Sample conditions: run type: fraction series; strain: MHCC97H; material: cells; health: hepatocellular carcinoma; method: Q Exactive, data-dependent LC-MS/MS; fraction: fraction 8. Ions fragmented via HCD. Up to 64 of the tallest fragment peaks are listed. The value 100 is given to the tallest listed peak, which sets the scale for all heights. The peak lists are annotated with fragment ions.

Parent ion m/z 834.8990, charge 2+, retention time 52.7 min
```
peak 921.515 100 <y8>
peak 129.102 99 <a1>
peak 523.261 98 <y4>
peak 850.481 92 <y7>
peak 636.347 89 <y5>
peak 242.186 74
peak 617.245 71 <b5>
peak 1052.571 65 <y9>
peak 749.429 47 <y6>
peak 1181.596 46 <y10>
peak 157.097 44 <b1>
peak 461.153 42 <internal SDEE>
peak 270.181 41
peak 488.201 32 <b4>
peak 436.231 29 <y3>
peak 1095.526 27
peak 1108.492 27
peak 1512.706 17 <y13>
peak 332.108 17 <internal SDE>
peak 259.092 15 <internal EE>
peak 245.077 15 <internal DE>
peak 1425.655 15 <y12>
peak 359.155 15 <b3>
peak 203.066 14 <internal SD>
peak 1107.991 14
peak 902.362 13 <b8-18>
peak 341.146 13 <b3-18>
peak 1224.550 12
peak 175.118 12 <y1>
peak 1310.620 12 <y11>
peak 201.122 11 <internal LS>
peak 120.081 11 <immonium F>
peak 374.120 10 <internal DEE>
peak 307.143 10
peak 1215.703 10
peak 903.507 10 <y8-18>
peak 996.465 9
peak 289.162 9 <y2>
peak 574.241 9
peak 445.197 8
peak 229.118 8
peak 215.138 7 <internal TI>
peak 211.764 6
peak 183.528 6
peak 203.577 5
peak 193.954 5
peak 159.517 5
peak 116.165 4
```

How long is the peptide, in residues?
It has 14 residues.

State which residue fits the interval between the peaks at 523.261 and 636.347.
The distance between the peaks is 113.086, which fits the residue mass of leucine or isoleucine (L/I), 113.084.

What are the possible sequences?
[Carbamyl]-LSDEEMATILSFNR
Probability correct: 99%
Other candidates: none close

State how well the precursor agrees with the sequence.
m/z calculated: 834.8985. Resulting error: +0.6 ppm.

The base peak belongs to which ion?
The ion at m/z 921.515 is y8, corresponding to the last 8 residues (ATILSFNR), charge 1+.